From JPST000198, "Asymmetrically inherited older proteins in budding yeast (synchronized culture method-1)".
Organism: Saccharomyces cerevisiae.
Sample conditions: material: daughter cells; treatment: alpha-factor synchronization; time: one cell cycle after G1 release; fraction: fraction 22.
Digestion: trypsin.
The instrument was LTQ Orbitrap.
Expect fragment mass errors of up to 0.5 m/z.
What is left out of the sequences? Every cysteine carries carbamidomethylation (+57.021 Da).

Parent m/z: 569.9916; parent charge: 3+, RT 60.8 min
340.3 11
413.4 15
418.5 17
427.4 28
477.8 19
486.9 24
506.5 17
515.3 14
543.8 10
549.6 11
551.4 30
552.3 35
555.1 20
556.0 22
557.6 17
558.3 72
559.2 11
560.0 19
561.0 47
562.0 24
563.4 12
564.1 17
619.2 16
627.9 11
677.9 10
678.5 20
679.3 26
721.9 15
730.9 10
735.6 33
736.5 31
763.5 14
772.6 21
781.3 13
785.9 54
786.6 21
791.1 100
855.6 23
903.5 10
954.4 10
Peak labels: 679.3 [y6], 340.3 [y6++], 677.9 [y12++], 735.6 [y13++ +D], 785.9 [y14++ +T], 486.9 [b8++], 515.3 [b9++ +G], 627.9 [b11++ +PQ], 477.8 [b8-H2O++]
Sequence: HTDR(+6.02)FPVLGPQLSTK(+6.02), 0.99
Modified residues: a heavy SILAC label on R4 and a heavy SILAC label on K15; Elemental formula: C64[13C]12H122N22O22; Intensity explained: 22%; Bond coverage: 6 of 14; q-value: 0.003; Observed mass: 1706.953 Da; Residues whose order the peaks leave open: R4-L8, P10-Q11, L12-K15